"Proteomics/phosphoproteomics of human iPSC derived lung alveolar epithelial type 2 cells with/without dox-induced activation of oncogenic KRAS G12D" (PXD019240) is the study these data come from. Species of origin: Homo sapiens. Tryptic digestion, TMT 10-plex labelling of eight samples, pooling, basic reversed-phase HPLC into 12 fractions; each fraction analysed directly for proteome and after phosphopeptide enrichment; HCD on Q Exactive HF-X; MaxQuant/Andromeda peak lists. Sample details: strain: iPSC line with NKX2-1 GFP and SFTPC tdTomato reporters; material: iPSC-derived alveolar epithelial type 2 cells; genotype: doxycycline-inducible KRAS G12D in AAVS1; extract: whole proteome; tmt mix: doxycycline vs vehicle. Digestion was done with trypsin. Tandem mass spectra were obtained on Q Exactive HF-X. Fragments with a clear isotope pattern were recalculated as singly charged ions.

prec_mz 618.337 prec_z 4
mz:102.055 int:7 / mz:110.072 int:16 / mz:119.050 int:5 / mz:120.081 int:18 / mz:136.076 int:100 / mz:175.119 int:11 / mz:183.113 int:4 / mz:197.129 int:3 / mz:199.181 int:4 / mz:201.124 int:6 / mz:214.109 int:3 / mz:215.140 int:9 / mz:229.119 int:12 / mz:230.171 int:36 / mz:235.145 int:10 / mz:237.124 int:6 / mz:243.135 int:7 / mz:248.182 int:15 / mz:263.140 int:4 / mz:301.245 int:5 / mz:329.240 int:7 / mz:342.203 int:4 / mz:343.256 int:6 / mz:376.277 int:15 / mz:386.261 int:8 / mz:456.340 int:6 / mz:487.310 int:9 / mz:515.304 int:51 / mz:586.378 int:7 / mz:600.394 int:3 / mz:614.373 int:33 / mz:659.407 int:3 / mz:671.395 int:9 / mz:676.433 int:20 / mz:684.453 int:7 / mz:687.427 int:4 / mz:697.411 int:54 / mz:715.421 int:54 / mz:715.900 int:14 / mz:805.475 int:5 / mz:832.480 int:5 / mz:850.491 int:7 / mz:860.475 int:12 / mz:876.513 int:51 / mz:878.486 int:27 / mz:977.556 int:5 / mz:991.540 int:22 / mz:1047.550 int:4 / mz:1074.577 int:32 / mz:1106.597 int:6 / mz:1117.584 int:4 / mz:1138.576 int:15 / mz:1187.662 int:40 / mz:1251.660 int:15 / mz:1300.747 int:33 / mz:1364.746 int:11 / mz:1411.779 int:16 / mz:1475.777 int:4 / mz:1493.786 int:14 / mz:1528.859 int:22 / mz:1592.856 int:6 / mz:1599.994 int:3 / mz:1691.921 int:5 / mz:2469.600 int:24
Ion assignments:
y1 +R	175.119
y4 +GK(tmt)S	676.433
y5 +E	805.475
y6 +A	876.513
y7 +D	991.540
y8 +M(ox)	1138.576
y9 +L	1251.660
y10 +L	1364.746
y11 +E	1493.786
y12 +V	1592.856
b1 +(tmt)-V	329.240
b2 +G	386.261
b3 +E	515.304
b4 +V	614.373
b5 +T	715.421
b6 +Y	878.486
b7 +V	977.556
b8 +E	1106.597
y4-NH3	659.407
y8-CH4SO	1074.577
y9-CH4SO	1187.662
y10-CH4SO	1300.747
y11-H2O	1475.777
y12-CH4SO	1528.859
y13-CH4SO	1691.921
b5-H2O	697.411
b6-H2O	860.475
a1	301.245
a3	487.310
a4	586.378
a5	687.427
a6	850.491
int VT-H2O	183.113
int VT	201.124
int EL-CO	215.140
int EV	229.119
int YV-CO	235.145
int EL	243.135
int YV	263.140
int VEL	342.203
imm. E	102.055
imm. Y	136.076
intact tag	230.171
Match: (tmt)-VGEVTYVELLM(ox)DAEGK(tmt)SR
Assignment confidence: 0.99
Formula: C102[13C]8H182N24[15N]2O35S
Calculated monoisotopic mass: 2469.3191 Da
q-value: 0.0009
From protein: Heterogeneous nuclear ribonucleoprotein M (HNRNPM, P52272)
Location: 95-112
Species: Homo sapiens
Order not fixed by the main ion series: G15-S17